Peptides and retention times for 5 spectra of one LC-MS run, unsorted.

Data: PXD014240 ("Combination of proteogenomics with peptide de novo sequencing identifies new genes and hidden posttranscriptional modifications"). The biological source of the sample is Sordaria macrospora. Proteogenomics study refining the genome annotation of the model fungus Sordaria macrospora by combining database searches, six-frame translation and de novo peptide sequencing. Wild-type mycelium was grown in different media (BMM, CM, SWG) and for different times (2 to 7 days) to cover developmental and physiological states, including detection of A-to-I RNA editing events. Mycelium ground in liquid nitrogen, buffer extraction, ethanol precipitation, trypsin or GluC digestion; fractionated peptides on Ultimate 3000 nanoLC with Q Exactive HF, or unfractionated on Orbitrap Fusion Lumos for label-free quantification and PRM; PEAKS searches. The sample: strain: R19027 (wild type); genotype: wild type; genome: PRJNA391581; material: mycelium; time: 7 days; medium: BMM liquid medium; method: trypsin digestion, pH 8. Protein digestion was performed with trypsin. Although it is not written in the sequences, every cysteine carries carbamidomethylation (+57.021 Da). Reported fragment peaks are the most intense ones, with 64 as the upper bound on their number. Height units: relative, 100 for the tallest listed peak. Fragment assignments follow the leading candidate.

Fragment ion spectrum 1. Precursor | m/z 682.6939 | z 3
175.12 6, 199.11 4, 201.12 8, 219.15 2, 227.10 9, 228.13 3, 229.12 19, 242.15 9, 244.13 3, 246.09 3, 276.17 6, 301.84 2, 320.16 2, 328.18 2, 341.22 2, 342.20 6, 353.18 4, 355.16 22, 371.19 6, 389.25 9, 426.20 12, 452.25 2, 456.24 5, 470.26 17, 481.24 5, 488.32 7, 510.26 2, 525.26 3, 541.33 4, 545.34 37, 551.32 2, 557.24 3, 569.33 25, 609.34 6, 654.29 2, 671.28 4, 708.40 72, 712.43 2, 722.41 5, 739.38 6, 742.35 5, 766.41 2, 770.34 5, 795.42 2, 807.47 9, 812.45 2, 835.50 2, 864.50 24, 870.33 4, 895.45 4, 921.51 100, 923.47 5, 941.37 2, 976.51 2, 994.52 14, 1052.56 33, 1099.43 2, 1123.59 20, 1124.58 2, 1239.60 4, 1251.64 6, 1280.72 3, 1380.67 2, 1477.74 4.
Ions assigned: y1+ (175.12), internal PE-CO (199.11), a2+ (201.12), internal PE (227.10), internal QV (228.13), b2+ (229.12), internal IQ (242.15), internal MGG (246.09), y2+ (276.17), internal GVY (320.16), internal IQV (341.22), b3+ (342.20), internal EIQ-H2O (353.18), internal PEQ (355.16), internal EIQ (371.19), y3+ (389.25), internal PEQA (426.20), b4-H2O+ (452.25), b4+ (470.26), y4+ (488.32), a5+ (541.33), y5+ (545.34), b5-H2O+ (551.32), internal PEQAM (557.24), b5+ (569.33), y6+ (708.40), y14++ (739.38), b7+ (795.42), y7+ (807.47), y8+ (864.50), y9+ (921.51), b8+ (923.47), b9-H2O+ (976.51), b9+ (994.52), y10+ (1052.56), y11+ (1123.59), b12+ (1239.60), y12+ (1251.64), y14+ (1477.74)
Assignment: VEIQVPEQAMGGVYGVLTR - 99%
RT: 78.9 min

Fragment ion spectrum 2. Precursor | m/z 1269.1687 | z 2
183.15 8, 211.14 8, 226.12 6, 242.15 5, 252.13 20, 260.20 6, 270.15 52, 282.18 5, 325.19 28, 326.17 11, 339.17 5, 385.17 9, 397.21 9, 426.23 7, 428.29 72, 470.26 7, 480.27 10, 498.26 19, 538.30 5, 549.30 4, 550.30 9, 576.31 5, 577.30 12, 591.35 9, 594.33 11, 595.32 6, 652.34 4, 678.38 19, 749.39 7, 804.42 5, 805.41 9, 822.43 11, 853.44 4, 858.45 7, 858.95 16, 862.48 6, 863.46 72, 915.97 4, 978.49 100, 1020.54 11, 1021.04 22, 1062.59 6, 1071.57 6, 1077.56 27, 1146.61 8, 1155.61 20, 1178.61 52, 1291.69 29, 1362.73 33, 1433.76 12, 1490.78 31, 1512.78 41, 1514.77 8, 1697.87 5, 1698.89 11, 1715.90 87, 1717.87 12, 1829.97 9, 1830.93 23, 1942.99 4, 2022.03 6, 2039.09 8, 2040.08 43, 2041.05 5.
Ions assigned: internal LP-CO (183.15), internal LP (211.14), internal PQ (226.12), internal PAT-H2O (252.13), y2+ (260.20), internal PAT (270.15), internal LPA (282.18), internal PIN (325.19), b3+ (326.17), b4+ (397.21), internal TPIN (426.23), y4+ (428.29), a5+ (470.26), b5+ (498.26), internal PQGAAL (538.30), b6-H2O+ (577.30), y5+ (591.35), internal PATPIN (594.33), y6+ (678.38), b8-H2O+ (804.42), b8-NH3+ (805.41), b8+ (822.43), y17++ (858.45), y8+ (863.46), y9+ (978.49), y20++ (1020.54), y20++ isotope (1021.04), y10+ (1077.56), y23-NH3++ (1146.61), y11+ (1178.61), y12+ (1291.69), y13+ (1362.73), y14+ (1433.76), y15+ (1490.78), y17-H2O+ (1697.87), y17-NH3+ (1698.89), y17+ (1715.90), y18+ (1829.97), y20-H2O+ (2022.03), y20+ (2040.08)
Assignment: DLPATPINPQGAALTVN[Deamidated]GQSYPAIK - 99%
RT: 79.0 min

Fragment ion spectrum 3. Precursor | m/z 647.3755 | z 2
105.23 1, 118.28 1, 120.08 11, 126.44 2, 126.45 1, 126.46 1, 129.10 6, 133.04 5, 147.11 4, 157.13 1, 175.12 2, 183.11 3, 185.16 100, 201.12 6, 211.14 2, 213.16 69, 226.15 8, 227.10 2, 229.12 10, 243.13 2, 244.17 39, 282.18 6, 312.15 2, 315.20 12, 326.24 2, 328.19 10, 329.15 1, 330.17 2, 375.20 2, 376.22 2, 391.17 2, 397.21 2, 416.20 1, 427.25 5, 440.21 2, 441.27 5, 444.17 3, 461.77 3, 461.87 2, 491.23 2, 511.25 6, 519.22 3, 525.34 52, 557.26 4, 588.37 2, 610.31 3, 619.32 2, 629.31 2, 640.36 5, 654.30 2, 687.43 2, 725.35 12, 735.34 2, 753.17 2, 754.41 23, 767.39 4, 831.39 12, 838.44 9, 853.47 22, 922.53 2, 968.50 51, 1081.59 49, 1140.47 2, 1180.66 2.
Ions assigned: y1-H2O+ (129.10), y1+ (147.11), a2+ (185.16), internal ID-CO (201.12), internal PL (211.14), b2+ (213.16), y2-H2O+ (226.15), internal ID (229.12), y2+ (244.17), internal PLA (282.18), y3+ (315.20), b3+ (326.24), internal VID (328.19), internal DVN (329.15), internal DPLA (397.21), y8++ (427.25), b4+ (441.27), internal DVND (444.17), y5+ (525.34), y6+ (640.36), y7+ (754.41), y8+ (853.47), y9+ (968.50), y10+ (1081.59), y11+ (1180.66)
Assignment: IVIDVNDPLAPK - 99%
RT: 61.8 min

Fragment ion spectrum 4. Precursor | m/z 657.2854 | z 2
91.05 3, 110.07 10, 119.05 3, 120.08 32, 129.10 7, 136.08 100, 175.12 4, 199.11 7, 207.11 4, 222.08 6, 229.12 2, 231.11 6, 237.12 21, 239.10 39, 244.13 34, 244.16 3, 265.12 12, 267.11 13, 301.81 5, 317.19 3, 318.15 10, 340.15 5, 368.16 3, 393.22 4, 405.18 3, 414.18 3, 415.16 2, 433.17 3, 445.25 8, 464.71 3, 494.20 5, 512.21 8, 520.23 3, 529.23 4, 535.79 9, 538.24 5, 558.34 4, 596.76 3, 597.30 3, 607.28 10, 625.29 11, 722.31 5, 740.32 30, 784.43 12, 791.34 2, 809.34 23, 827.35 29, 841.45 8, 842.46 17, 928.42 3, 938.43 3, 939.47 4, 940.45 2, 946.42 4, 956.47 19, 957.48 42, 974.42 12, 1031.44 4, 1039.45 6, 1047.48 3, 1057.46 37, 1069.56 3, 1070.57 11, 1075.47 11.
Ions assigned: H immonium (110.07), F immonium (120.08), Y immonium (136.08), internal ID (229.12), internal TY-CO (237.12), y2+ (239.10), internal TY (265.12), b2+ (267.11), y3+ (340.15), b3+ (368.16), b8-H2O++ (405.18), b8++ (414.18), b5-H2O+ (494.20), b5+ (512.21), b10-H2O++ (529.23), b10++ (538.24), a6+ (597.30), b6-H2O+ (607.28), b6+ (625.29), b7-H2O+ (722.31), b7+ (740.32), b8-H2O+ (809.34), b8+ (827.35), y9+ (946.42), b9+ (974.42), a10+ (1047.48), b10-H2O+ (1057.46), b10+ (1075.47)
Assignment: HETGSIDSFTYG - 99%
RT: 39.1 min

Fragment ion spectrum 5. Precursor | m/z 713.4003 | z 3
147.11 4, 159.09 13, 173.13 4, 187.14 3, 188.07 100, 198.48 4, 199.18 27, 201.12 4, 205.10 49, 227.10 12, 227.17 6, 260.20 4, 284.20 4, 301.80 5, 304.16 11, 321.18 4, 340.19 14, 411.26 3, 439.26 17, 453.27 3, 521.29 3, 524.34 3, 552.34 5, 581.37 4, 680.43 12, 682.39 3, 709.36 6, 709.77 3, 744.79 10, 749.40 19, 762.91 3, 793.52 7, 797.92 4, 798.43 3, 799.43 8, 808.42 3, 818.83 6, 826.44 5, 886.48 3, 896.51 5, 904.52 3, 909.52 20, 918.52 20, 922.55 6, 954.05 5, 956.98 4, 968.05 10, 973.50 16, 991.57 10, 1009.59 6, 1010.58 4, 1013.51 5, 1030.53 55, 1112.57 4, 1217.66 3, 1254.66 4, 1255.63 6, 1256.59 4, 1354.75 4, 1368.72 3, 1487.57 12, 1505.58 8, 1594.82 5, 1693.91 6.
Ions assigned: W immonium (159.09), y1+ (205.10), y2+ (304.16), internal LPE (340.19), internal PLTV (411.26), internal PELV (439.26), b8-NH3++ (453.27), internal PELVL (552.34), b5+ (581.37), b6+ (680.43), b7+ (793.52), y7+ (886.48), b8+ (922.55), y8+ (973.50), b9+ (1009.59), y9+ (1030.53), y10-NH3+ (1112.57)
Assignment: KLPELVLESVGSDRPLTVW - 99%
RT: 82.2 min